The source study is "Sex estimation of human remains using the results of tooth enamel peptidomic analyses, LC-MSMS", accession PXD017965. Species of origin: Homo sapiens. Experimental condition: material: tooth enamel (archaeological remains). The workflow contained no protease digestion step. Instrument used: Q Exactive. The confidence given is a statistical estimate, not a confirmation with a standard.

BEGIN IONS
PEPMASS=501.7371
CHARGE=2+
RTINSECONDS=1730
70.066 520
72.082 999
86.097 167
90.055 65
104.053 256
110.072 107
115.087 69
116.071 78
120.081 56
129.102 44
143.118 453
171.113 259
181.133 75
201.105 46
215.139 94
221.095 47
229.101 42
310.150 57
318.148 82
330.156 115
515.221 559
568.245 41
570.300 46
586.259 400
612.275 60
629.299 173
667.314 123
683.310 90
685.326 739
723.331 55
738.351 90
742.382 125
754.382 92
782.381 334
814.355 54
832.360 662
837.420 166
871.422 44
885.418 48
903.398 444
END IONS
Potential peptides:
- VAGGREDPMA: 0.99
Mods: none
Formula: C40H67N13O15S
Monoisotopic mass: 1001.4600 Da
Precursor error: -0.4 ppm
Intensity explained: 66%
Bonds covered: 6 of 9
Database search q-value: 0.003
Protein: Ameloblastin (AMBN, Q9NP70)
Protein positions: 265-274
Protein's organism: Homo sapiens
Residues the ladder does not order: G3-E6
Explained peaks:
immonium V	72.08
b7	685.33
y8	832.36
immonium P	70.07
a2	143.12
y9	903.40
b8	782.38
b2	171.11
immonium M	104.05
b7-H2O	667.31
a8	754.38
y3	318.15
y1	90.06
y8-H2O	814.36
y2	221.10
PM-CO internal	201.11
b6	570.30
PM internal	229.10